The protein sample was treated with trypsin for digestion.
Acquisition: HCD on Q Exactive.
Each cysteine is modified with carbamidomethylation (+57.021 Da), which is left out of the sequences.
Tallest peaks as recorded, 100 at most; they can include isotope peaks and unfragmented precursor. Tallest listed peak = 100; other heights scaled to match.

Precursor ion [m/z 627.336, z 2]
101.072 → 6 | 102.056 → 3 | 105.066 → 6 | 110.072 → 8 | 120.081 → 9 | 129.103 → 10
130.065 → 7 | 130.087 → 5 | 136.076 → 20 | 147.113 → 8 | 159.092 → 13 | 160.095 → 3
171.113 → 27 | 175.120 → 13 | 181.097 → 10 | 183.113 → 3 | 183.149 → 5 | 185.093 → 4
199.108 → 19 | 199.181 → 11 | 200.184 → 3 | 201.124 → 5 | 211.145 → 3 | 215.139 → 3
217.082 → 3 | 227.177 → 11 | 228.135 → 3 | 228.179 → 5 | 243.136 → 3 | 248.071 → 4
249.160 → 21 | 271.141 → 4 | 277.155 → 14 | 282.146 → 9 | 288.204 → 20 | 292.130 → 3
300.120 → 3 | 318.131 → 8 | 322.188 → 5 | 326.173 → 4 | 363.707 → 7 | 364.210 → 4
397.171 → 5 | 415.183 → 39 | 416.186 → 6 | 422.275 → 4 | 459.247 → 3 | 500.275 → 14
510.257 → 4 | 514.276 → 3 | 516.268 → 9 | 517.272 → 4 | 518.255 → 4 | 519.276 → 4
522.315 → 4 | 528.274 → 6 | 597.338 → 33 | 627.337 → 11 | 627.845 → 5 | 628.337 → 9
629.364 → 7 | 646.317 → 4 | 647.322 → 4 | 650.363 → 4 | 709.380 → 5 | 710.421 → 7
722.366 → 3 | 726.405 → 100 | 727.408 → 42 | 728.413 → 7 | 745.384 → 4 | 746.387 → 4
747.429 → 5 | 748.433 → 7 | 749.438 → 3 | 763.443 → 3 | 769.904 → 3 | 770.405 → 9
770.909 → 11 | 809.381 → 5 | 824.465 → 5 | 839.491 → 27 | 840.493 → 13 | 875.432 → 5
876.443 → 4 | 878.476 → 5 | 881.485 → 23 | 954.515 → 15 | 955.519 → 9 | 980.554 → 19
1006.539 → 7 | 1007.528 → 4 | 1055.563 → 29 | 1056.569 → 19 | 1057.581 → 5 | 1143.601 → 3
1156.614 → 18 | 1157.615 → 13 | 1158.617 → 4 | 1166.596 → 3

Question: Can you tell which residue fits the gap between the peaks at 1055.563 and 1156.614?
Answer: The interval measures 101.051 and matches threonine (T), residue mass 101.048.

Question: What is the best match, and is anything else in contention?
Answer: {"PTTDLPLGHFR": "high"}

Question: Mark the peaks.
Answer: y(6)+ 726.405; y(6)+ isotope 727.408; b(4)+ 415.183; y(9)+ 1055.563; y(7)+ 839.491; a(2)+ 171.113; b(2)+ 199.108; y(9)+ isotope 1056.569; y(10)+ 1156.614; y(8)+ 954.515; y(7)+ isotope 840.493; y(10)+ isotope 1157.615; y(1)+ 175.120; parent++ 627.337; b(2)-H2O+ 181.097; imm F 120.081; y(4)+ 516.268; b(3)-H2O+ 282.146; y(8)+ isotope 955.519; imm H 110.072; internal-TTD 318.131; y(6)+ 2nd isotope 728.413; y(6)++ 363.707; b(4)+ isotope 416.186; internal-LP-CO 183.149; y(6)-NH3+ 709.380; y(9)+ 2nd isotope 1057.581; y(2)+ 322.188; b(4)-H2O+ 397.171; b(5)-H2O+ 510.257; internal-DLP 326.173; y(9)-H2O++ 519.276; y(6)++ isotope 364.210; y(10)+ 2nd isotope 1158.617; y(4)+ isotope 517.272; internal-TD 217.082; internal-TTD-H2O 300.120; y(3)+ 459.247; internal-LP 211.145